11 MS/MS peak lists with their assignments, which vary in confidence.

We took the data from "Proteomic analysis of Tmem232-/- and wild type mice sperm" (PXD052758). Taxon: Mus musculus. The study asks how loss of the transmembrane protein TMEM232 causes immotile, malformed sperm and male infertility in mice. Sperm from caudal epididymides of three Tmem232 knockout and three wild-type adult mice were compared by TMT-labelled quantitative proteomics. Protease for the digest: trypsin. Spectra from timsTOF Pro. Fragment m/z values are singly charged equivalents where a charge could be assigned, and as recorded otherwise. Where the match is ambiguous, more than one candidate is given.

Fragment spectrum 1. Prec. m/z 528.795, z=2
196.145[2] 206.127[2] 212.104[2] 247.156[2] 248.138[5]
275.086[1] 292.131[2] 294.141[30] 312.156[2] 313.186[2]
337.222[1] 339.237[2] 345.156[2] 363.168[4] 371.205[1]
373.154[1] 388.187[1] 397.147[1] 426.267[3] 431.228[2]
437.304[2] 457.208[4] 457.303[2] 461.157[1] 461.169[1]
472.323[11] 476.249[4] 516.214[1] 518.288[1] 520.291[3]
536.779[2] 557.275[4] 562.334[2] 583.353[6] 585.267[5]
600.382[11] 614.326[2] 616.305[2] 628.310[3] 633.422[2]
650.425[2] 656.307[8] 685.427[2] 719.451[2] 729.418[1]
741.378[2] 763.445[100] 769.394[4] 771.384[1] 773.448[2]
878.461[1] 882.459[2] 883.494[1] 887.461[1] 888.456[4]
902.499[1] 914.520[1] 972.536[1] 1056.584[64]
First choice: VPN(-17.03)YQALLR
Chance of being right: 0.70
Labelled peaks: 292.13 -> int YQ, 294.14 -> b3, 313.19 -> int QAL, 363.17 -> int YQA, 426.27 -> int QALL, 457.21 -> b4, 472.32 -> y4, 476.25 -> int YQAL, 557.28 -> a5, 583.35 -> y5-NH3, 585.27 -> b5, 600.38 -> y5, 628.31 -> a6, 656.31 -> b6, 763.45 -> y6, 769.39 -> b7, 1056.58 -> prec

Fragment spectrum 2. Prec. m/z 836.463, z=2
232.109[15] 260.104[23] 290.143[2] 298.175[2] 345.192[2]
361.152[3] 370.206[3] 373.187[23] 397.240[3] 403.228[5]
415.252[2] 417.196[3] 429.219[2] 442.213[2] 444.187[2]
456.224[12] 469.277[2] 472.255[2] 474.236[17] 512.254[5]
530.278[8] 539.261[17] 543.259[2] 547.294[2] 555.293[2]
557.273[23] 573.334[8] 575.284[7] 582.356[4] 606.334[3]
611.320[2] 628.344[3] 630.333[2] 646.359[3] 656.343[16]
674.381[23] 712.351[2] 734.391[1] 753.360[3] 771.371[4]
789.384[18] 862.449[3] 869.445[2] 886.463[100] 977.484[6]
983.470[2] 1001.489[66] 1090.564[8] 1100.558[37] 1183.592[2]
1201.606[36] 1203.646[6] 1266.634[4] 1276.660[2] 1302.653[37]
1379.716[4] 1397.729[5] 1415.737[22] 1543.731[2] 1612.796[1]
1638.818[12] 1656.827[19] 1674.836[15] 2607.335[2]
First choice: LQQVLLDQQVQFGR
Chance of being right: 0.90
From protein: Lactotransferrin (Ltf, P08071) | Cleavage: one end was not made by the enzyme
Labelled peaks: 370.21 -> b3, 469.28 -> b4, 582.36 -> b5, 606.33 -> y5, 734.39 -> y6, 862.45 -> y7, 977.48 -> y8, 1090.56 -> y9, 1203.65 -> y10

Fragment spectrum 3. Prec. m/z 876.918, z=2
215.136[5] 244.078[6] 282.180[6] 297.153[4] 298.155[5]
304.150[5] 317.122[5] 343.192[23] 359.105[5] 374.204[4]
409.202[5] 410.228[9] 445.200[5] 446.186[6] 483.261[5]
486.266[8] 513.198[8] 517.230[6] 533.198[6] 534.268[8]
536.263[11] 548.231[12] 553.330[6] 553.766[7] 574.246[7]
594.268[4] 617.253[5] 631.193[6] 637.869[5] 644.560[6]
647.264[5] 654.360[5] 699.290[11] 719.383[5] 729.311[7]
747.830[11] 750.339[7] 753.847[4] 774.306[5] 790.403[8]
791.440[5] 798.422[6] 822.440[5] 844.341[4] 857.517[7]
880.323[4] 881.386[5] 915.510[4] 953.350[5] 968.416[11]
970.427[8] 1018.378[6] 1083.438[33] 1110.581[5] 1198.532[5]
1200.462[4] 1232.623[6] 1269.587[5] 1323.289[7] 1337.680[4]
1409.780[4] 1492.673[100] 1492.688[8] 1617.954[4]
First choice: FIPGAALN(+0.98)SMTDMLDR
Chance of being right: 0.90
From protein: Isoleucine--tRNA ligase, mitochondrial (Iars2, Q8BIJ6)
Labelled peaks: 297.15 -> int PGAA, 486.27 -> b5, 534.27 -> y4, 750.34 -> y6, 881.39 -> y7, 968.42 -> y8, 1083.44 -> y9, 1492.67 -> y14

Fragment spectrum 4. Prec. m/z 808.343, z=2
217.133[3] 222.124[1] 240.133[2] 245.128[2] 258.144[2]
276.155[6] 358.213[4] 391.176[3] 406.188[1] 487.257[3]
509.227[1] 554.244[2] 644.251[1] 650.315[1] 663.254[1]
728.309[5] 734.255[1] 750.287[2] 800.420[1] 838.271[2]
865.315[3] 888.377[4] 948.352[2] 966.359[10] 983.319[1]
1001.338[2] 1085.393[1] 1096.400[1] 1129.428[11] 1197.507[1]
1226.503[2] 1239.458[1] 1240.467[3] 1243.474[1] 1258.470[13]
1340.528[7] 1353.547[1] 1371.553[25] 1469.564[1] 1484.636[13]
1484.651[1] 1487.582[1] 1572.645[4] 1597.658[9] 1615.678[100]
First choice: MLLEYTDSSYDEK with a sodium ion in place of a proton (+21.982 Da) (unlocalised)
Chance of being right: 0.90
From protein: Glutathione S-transferase Mu 1 (Gstm1, P10649)
Labelled peaks: 245.13 -> b2, 258.14 -> y2-H2O, 276.16 -> y2, 358.21 -> b3, 487.26 -> b4, 554.24 -> y4, 650.32 -> b5, 728.31 -> y6, 865.32 -> y7, 888.38 -> b7, 948.35 -> y8-H2O, 966.36 -> y8, 1129.43 -> y9, 1240.47 -> y10-H2O, 1258.47 -> y10, 1340.53 -> b11, 1353.55 -> y11-H2O, 1371.55 -> y11, 1469.56 -> b12, 1484.64 -> y12, 1615.68 -> prec

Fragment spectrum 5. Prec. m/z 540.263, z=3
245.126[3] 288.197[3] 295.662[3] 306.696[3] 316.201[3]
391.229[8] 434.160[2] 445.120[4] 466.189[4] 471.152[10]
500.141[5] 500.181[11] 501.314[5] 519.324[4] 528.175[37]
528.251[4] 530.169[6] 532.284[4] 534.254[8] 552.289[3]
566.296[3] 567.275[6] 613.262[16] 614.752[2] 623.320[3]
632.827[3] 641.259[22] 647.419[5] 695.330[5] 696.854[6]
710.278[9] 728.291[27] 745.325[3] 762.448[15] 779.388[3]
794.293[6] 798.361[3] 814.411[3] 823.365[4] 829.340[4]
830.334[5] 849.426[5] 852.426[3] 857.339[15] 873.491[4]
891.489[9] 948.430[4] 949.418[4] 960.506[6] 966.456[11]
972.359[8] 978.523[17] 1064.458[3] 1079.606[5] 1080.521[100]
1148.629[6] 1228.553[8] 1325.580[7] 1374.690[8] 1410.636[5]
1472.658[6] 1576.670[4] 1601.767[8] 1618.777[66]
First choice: M(+15.99)PED(-18.01)GLSEDKKPFK
Chance of being right: 0.70
Lower-ranked matches: M(+15.99)PE(-18.01)DGLSEDKKPFK, probability 0.10; MP(+15.99)ED(-18.01)GLSEDKKPFK, probability 0.05
From protein: Caldesmon 1 (Cald1, E9QA15)
Labelled peaks under the best match: 245.13 -> int PF, 391.23 -> y3, 471.15 -> b4, 500.18 -> a5, 501.31 -> y4-H2O, 519.32 -> y4, 528.18 -> b5, 534.25 -> prec-H2O(3+), 566.30 -> y10-NH3(2+), 613.26 -> a6, 623.32 -> y11(2+), 641.26 -> b6, 647.42 -> y5, 710.28 -> b7-H2O, 728.29 -> b7, 762.45 -> y6, 829.34 -> a8, 857.34 -> b8, 873.49 -> y7-H2O, 891.49 -> y7, 960.51 -> y8-H2O, 972.36 -> b9, 978.52 -> y8, 1148.63 -> y10, 1228.55 -> b11, 1325.58 -> b12, 1374.69 -> y12, 1472.66 -> b13, 1618.78 -> prec

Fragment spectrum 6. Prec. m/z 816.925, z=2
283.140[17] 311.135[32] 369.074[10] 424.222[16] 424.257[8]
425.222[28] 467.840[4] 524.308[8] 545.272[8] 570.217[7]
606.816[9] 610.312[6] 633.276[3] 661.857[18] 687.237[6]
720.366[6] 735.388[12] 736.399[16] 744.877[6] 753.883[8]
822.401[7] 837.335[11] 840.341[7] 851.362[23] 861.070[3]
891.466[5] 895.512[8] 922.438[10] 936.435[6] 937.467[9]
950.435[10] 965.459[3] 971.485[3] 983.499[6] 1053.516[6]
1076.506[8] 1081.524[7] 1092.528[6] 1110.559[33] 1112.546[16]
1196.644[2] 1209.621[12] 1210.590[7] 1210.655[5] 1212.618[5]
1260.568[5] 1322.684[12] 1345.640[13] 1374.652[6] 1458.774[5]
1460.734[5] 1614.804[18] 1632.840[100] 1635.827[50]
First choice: YFLVGAGAIGC(+57.02)ELLK with a sodium ion in place of a proton (+21.982 Da); the site is not settled
Chance of being right: 0.40
Labelled peaks: 283.14 -> a2, 311.14 -> b2, 424.22 -> b3, 524.31 -> y4, 661.86 -> y13(2+), 735.39 -> y14(2+), 965.46 -> y9-NH3, 1092.53 -> y11-H2O, 1110.56 -> y11, 1209.62 -> y12, 1260.57 -> b12, 1632.84 -> prec

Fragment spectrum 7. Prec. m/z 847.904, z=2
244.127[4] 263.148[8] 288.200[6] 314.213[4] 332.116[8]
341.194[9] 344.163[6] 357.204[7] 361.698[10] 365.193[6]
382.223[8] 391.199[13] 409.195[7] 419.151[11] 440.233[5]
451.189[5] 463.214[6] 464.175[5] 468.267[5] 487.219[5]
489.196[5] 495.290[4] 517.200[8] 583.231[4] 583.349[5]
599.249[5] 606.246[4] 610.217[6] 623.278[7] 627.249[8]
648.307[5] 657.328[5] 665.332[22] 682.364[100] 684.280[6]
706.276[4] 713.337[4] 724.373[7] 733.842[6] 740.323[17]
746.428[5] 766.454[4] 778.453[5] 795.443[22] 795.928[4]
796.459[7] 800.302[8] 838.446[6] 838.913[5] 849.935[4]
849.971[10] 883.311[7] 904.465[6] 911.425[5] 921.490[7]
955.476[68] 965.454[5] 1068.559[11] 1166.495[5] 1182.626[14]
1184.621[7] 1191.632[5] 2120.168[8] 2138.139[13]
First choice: DAYYNLC(+57.02)LPQRPNA
Chance of being right: 0.90
From protein: Ufm1-specific protease 2 (Ufsp2, Q99K23) | Cleavage: one end was not made by the enzyme
Labelled peaks: 391.20 -> int YNL, 440.23 -> y4-NH3, 599.25 -> a5, 610.22 -> b5-NH3, 627.25 -> b5, 665.33 -> y6-NH3, 682.36 -> y6, 740.32 -> b6, 795.44 -> y7, 955.48 -> y8, 1068.56 -> y9

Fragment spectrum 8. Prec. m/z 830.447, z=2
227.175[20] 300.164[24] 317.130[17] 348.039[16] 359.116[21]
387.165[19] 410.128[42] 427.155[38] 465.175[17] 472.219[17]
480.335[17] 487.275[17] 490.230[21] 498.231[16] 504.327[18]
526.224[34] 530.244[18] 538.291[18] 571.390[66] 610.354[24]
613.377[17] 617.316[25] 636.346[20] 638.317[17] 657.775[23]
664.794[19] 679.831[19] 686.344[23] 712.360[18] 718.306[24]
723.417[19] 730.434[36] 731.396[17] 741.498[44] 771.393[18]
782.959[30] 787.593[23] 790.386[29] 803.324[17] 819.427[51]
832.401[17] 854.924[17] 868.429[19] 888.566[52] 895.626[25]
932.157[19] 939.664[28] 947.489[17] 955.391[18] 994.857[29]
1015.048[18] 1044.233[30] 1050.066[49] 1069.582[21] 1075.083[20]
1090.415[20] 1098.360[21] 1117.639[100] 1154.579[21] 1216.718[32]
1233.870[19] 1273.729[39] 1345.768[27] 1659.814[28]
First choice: SNNAGVDNFGLGLLLR
Chance of being right: 0.90
From protein: Succinyl-CoA:3-ketoacid coenzyme A transferase 1, mitochondrial (Oxct1, Q9D0K2) | Cleavage: one end was not made by the enzyme
Labelled peaks: 387.17 -> b4, 427.16 -> b5-NH3, 526.22 -> b6-NH3, 571.39 -> y5, 741.50 -> y7, 888.57 -> y8, 1117.64 -> y10, 1216.72 -> y11, 1273.73 -> y12

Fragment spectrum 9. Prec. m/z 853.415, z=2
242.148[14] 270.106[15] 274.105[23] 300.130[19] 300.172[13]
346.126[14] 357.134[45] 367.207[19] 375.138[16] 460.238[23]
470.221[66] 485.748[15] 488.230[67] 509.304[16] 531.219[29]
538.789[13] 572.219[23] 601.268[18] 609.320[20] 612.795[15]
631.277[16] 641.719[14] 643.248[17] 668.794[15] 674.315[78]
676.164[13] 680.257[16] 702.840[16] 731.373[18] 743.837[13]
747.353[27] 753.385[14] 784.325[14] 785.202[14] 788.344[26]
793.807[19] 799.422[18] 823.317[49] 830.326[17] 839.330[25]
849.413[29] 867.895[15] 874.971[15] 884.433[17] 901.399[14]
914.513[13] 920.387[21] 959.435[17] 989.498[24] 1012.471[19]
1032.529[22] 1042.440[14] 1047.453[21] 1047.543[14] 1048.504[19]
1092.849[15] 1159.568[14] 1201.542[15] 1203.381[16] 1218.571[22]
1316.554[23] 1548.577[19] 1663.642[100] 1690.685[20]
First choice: SADTLWNMQK(+43.01)DLQL
Chance of being right: 0.40
Labelled peaks: 242.15 -> y2-H2O, 274.11 -> b3, 357.13 -> b4-H2O, 460.24 -> a5, 470.22 -> b5-H2O, 488.23 -> b5, 601.27 -> b10-NH3(2+), 674.32 -> b6, 788.34 -> b7, 901.40 -> b8-H2O, 1032.53 -> y8, 1047.45 -> b9, 1201.54 -> b10-NH3, 1218.57 -> b10, 1316.55 -> b11-NH3

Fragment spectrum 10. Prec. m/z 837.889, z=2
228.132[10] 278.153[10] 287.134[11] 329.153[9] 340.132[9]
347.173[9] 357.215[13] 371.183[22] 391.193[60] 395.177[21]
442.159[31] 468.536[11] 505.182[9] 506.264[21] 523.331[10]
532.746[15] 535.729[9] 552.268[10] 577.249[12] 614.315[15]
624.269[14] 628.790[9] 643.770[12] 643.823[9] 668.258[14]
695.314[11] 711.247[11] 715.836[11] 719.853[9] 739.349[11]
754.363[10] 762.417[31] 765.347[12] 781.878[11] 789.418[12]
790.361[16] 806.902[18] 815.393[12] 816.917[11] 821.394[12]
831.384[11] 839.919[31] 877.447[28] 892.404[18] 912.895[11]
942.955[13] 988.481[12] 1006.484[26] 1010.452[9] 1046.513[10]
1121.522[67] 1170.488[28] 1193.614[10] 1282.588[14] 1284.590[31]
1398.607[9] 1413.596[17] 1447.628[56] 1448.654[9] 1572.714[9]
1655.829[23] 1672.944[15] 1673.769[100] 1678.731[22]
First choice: NLYYDEDQKLN(+0.98)MK
Chance of being right: 0.90
Labelled peaks: 228.13 -> b2, 278.15 -> y2, 357.22 -> int KLN(+0.98), 391.19 -> b3, 442.16 -> int YYD, 506.26 -> y4, 762.42 -> y6, 877.45 -> y7, 988.48 -> y8-H2O, 1006.48 -> y8, 1121.52 -> y9, 1282.59 -> b10, 1284.59 -> y10, 1447.63 -> y11

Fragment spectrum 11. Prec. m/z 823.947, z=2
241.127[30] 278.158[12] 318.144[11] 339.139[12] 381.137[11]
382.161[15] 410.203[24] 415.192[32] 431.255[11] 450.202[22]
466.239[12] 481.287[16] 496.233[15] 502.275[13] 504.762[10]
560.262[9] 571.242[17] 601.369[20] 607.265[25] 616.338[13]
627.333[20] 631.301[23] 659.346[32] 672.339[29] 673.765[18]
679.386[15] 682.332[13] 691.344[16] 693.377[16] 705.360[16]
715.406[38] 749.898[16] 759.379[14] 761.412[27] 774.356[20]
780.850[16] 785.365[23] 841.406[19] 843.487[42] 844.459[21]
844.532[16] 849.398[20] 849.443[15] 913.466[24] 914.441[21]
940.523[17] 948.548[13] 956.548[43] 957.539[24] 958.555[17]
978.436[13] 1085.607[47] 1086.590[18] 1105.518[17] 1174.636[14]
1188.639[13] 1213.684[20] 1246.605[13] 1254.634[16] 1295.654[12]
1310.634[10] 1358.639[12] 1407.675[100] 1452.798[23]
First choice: YINK(+43.01)EIQNAVQGVK
Chance of being right: 0.40
Labelled peaks: 431.26 -> y4, 601.37 -> y6, 691.34 -> b5, 715.41 -> y7, 956.55 -> y9, 1085.61 -> y10